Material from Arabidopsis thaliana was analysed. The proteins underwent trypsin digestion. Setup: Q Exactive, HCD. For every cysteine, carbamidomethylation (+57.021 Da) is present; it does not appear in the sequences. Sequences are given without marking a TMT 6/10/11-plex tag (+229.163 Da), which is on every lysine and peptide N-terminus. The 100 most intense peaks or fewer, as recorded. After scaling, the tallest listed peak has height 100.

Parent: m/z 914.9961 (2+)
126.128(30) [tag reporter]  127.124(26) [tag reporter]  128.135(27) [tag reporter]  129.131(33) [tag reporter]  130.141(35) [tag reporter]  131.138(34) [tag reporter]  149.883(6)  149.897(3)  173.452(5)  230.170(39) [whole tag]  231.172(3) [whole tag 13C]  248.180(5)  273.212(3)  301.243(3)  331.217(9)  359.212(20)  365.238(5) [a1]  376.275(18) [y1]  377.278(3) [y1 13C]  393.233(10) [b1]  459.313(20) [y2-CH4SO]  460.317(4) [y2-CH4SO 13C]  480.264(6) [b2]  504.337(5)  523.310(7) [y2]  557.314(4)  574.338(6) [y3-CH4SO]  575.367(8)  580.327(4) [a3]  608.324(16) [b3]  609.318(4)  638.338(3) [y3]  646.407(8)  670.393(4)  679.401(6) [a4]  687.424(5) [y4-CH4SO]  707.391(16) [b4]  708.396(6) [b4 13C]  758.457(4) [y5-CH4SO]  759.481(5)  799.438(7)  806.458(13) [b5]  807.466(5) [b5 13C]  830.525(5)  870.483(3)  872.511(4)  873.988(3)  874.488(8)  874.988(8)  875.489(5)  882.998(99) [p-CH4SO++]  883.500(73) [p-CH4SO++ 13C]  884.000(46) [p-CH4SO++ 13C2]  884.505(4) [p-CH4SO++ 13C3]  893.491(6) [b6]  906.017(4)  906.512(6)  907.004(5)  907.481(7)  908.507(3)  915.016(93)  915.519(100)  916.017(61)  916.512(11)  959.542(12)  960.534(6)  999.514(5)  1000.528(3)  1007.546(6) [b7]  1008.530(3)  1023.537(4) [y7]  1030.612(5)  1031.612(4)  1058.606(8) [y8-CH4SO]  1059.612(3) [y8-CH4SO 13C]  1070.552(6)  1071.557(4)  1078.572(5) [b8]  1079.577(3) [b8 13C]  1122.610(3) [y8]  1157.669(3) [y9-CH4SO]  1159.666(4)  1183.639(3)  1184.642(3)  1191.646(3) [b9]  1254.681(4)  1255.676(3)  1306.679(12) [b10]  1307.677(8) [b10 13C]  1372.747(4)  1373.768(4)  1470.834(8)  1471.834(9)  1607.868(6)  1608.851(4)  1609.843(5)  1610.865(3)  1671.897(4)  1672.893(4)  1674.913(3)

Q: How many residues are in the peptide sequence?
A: 12 residues long.

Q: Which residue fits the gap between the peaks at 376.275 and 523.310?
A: The difference is 147.035, which corresponds to methionine (M) with oxidation, residue mass 147.035.

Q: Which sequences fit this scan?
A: YSQVVSNALDM[Oxidation]K (almost certain)